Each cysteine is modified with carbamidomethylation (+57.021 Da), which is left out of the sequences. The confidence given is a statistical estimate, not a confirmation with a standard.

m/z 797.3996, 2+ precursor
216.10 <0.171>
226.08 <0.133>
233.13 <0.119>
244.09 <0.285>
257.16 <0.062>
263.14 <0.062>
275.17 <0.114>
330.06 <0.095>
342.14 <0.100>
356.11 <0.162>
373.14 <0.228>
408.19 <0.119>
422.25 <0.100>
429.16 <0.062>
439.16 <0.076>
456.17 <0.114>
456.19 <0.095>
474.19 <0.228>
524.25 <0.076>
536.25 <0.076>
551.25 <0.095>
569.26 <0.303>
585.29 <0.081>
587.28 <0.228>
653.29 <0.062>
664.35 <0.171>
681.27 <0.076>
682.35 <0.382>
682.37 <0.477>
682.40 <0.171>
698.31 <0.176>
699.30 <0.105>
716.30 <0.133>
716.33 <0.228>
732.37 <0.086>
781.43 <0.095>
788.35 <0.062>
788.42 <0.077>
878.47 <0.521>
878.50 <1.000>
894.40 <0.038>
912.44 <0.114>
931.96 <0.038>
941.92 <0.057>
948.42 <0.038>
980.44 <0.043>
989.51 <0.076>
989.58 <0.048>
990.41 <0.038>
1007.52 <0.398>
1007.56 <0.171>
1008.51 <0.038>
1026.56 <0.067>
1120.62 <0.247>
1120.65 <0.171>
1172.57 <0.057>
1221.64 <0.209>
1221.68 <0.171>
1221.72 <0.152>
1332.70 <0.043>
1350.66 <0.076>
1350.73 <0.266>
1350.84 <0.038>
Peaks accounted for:
mz,ion
275.17,y(2)
585.29,y(4)
682.35,y(5)
781.43,y(6)
878.47,y(7)
1007.52,y(8)
1120.62,y(9)
1221.64,y(10)
244.09,b(2)
373.14,b(3)
474.19,b(4)
587.28,b(5)
716.30,b(6)
912.44,b(8)
1172.57,b(10)
257.16,y(2)-H2O
989.51,y(8)-H2O
1332.70,y(11)-H2O
226.08,b(2)-H2O
356.11,b(3)-NH3
456.17,b(4)-H2O
569.26,b(5)-H2O
698.31,b(6)-H2O
699.30,b(6)-NH3
216.10,a(2)
408.19,int. PYF
536.25,int. PYFQ
732.37,int. PVPYFQ
Best candidate: NEETLEPVPYFQK - high
Elemental formula: C73H108N16O24 | Monoisotopic mass: 1592.7722 Da | Precursor error: +7.8 ppm | Share of listed intensity explained: 52% | Bonds covered: 10 of 12 | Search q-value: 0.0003 | Taxon: Escherichia coli | Observed mass: 1592.785 Da | Order taken from the database: N1-E2, Q12-K13

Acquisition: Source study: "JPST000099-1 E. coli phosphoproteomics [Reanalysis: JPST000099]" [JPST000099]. In terms of species, the sample is from Escherichia coli. The digest was prepared with trypsin. Tandem mass spectra were obtained on TripleTOF 5600.